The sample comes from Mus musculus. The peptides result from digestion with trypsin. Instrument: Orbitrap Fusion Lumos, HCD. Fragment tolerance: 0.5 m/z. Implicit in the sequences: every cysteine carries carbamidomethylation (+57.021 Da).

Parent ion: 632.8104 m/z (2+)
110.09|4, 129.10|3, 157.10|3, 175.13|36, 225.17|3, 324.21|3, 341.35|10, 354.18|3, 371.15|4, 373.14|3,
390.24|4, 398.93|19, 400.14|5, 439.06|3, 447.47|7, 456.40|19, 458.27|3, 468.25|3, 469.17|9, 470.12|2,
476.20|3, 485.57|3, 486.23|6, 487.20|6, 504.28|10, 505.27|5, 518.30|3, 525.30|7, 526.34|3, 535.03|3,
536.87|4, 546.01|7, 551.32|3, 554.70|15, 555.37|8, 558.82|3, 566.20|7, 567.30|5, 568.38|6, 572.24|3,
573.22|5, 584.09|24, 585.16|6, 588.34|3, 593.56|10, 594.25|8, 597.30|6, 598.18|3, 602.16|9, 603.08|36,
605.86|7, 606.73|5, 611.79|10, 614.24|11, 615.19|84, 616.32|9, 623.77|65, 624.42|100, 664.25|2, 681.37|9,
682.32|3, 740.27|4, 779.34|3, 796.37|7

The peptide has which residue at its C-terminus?
Arginine, i.e. R.

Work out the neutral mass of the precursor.
By the relation M = (m/z − 1.00728) × 2, M is 1263.606 Da.

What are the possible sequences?
HTDDDRPPRR 99%

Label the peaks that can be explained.
175.13: y_1
525.30: y_4
681.37: y_5
341.35: y_5²⁺
796.37: y_6
398.93: y_6²⁺
456.40: y_7²⁺
354.18: b_3
469.17: b_4
584.09: b_5
740.27: b_6
157.10: y_1-H2O
566.20: b_5-H2O
623.77: prec-H2O²⁺
470.12: b_4 iso1
526.34: y_4 iso1
585.16: b_5 iso1
682.32: y_5 iso1

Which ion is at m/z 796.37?
Assignment for m/z 796.37: y_6, i.e. the last 6 residues (DRPPRR), charge 1+.